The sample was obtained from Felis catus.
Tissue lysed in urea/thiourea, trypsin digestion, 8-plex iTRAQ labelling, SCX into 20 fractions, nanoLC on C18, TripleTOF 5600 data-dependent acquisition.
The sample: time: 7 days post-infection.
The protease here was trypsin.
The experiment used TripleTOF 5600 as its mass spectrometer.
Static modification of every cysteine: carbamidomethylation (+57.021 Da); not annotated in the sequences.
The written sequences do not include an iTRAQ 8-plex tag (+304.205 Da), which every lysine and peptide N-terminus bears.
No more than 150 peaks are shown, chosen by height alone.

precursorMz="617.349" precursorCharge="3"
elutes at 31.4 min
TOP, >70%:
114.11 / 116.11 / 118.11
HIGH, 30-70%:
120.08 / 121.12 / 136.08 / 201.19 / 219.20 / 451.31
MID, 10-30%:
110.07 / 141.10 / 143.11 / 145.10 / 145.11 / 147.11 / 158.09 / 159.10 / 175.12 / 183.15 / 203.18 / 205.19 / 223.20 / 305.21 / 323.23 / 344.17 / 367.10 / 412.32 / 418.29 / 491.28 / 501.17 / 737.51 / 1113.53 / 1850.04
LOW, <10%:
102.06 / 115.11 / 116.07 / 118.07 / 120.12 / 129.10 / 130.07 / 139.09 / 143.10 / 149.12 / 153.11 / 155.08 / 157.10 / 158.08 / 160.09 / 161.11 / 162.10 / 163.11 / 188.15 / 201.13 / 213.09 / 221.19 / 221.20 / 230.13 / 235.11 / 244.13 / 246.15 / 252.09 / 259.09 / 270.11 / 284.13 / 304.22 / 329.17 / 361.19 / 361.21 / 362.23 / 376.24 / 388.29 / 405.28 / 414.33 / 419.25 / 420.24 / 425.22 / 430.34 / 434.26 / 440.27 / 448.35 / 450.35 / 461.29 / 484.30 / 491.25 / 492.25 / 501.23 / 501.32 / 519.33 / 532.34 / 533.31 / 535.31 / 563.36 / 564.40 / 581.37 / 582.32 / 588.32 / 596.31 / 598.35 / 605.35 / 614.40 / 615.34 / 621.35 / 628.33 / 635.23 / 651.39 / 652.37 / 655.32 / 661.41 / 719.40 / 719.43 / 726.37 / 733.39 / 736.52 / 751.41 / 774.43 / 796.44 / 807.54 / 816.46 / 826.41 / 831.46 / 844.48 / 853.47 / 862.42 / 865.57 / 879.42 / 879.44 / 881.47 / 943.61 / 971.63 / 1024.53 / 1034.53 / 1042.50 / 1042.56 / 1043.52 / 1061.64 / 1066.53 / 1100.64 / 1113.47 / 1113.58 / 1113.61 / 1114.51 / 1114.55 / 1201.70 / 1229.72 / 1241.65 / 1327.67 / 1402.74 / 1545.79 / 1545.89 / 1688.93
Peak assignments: 175.12 -> y1, 361.19 -> y2, 621.35 -> y4, 879.44 -> y6, 1042.50 -> y7, 1113.53 -> y8, 737.51 -> b1, 971.63 -> b3, 1100.64 -> b4, 1229.72 -> b5, 158.09 -> y1-17, 344.17 -> y2-17, 491.25 -> y3-17, 862.42 -> y6-17, 943.61 -> a3, 1201.70 -> a5, 1850.04 -> precursor, 136.08 -> Y immonium, 114.11 -> reporter ion, 115.11 -> reporter ion, 116.11 -> reporter ion, 118.11 -> reporter ion, 120.12 -> reporter ion
Plausible peptides:
1. KAYEELFWR - confident, 99%
Modified residues: only the fixed ones
Monoisotopic mass: 1849.0348 Da
Share of listed intensity explained: 30%
Bond coverage: 7 of 8
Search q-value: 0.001
Protein: OTU deubiquitinase with linear linkage specificity like (CGAS, A0ABI7ZEK8)
Location: 284-292
Organism: Felis catus
Neutral mass: 1849.025 Da
Residues whose order the peaks leave open: L6-F7